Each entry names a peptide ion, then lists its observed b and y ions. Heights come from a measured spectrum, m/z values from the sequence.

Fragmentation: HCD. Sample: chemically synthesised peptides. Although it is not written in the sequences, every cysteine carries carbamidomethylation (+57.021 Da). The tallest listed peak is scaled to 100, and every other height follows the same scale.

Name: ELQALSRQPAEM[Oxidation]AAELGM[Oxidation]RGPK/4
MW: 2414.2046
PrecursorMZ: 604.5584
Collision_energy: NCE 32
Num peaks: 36
147.113 6 y1
243.134 11 b2
244.166 6 y2
301.187 4 y3
331.176 2 y6^2
371.193 8 b3
387.718 12 y7^2
398.199 1 y11^3
441.213 1 y12^3
442.230 4 b4
452.239 4 y8^2
457.288 3 y4
487.758 9 y9^2
497.243 10 y14^3
523.277 15 y10^2
591.963 8 y16^3
596.794 10 y11^2
612.323 1 b11^2
620.973 57 y17^3
658.668 39 y18^3
661.345 100 y6
682.347 75 y19^3
696.834 7 y13^2
721.359 1 b13^2
725.033 34 y20^3
745.361 15 y14^2
774.429 13 y7
798.447 2 b7
809.390 3 y15^2
903.472 9 y8
926.505 1 b8
930.956 2 y17^2
974.509 7 y9
987.498 2 y18^2
1023.017 1 y19^2
1045.546 3 y10

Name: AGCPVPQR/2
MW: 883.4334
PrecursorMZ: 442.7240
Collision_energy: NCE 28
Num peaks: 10
129.066 2 b2
175.119 2 y1
289.096 25 b3
298.679 6 y5^2
378.695 13 y6^2
400.230 23 y3
485.218 2 b5
499.299 3 y4
596.352 100 y5
756.382 1 y6

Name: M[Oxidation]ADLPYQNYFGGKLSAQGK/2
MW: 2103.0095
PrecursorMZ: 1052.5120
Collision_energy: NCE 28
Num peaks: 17
204.134 6 y2
219.080 22 b2
332.193 11 y3
334.107 56 b3
403.230 11 y4
447.191 33 b4
490.262 17 y5
603.346 11 y6
829.420 100 y15^2
845.484 22 y9
885.962 61 y16^2
943.476 17 y17^2
992.552 22 y10
1155.616 11 y11
1269.659 22 y12
1397.717 6 y13
1657.833 28 y15